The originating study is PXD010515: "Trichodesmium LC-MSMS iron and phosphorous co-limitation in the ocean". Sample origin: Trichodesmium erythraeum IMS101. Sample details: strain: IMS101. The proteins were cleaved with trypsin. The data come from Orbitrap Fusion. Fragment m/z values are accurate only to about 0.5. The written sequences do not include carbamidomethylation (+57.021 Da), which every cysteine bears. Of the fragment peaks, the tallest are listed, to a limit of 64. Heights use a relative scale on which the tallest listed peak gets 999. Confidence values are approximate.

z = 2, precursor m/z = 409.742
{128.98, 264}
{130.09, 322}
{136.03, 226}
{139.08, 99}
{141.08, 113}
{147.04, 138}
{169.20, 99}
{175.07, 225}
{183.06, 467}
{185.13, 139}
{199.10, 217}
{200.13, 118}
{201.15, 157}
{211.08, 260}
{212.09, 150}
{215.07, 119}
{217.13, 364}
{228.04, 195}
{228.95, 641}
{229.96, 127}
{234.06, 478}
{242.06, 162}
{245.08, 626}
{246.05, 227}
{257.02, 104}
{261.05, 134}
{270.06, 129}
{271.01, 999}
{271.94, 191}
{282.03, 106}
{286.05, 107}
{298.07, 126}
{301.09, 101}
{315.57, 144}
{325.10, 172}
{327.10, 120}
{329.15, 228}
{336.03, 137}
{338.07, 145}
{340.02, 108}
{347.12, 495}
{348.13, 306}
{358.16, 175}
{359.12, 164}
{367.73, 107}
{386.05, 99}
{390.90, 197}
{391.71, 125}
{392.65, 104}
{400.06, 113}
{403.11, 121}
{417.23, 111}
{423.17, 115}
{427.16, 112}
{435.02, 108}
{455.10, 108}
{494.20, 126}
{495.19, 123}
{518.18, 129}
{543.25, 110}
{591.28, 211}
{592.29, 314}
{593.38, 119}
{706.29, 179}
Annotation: y1 = 147.04 | y2 = 234.06 | y3 = 347.12 | y4 = 494.20 | y5 = 591.28 | b2 = 228.04 | b3 = 325.10 | y1-H2O = 128.98 | y3-H2O = 329.15 | b2-NH3 = 211.08
Sequence: LNPFLSK [confident, 99%]
Mods: none
Theoretical neutral mass: 817.4698 Da
Explained intensity: 20%
Bonds covered: 5 of 6
Order not fixed by the main ion series: L1-N2